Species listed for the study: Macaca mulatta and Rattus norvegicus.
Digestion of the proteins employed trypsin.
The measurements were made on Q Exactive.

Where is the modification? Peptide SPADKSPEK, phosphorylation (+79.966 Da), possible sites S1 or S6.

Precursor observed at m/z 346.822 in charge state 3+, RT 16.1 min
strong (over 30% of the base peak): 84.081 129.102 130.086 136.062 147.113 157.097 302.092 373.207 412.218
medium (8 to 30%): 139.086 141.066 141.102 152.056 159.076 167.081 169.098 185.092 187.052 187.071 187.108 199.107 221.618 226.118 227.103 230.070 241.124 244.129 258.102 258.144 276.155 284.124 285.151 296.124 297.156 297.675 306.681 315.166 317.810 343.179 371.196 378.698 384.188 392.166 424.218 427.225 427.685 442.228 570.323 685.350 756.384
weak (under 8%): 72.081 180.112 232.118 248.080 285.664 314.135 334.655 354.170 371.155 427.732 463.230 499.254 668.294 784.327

Modification site S6, peptide SPADKS[Phospho]PEK. ion(s): b2 at 185.092, y6++ at 392.166 and y7++ at 427.685 | fits: S6 | does not fit: S1.

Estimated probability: 99%
Fragment ions: y1 at 147.113, y2 at 276.155, y3 at 373.207, y3++ at 187.108, y5 at 668.294, y5++ at 334.655, y6++ at 392.166, y7++ at 427.685, y8+++ at 317.810, b2 at 185.092, b4 at 371.155, b5 at 499.254, y1-H2O at 129.102, y1-NH3 at 130.086, y2-H2O at 258.144, y4-H3PO4 at 442.228, y4-H3PO4++ at 221.618, y5-H3PO4 at 570.323, y5-H3PO4++ at 285.664, y6-H3PO4 at 685.350, y6-H3PO4++ at 343.179, y7-H3PO4 at 756.384, y7-H3PO4++ at 378.698, y8-H3PO4++ at 427.225, b2-H2O at 167.081, b5-H2O++ at 241.124, a2 at 157.097, int. PA-CO at 141.102, int. AD-CO at 159.076, int. PA at 169.098, int. AD at 187.071, int. PE-CO at 199.107, int. PE at 227.103, int. DK at 244.129, int. PAD at 284.124, int. ADK at 315.166, int. PADK at 412.218, immonium K-NH3 at 84.081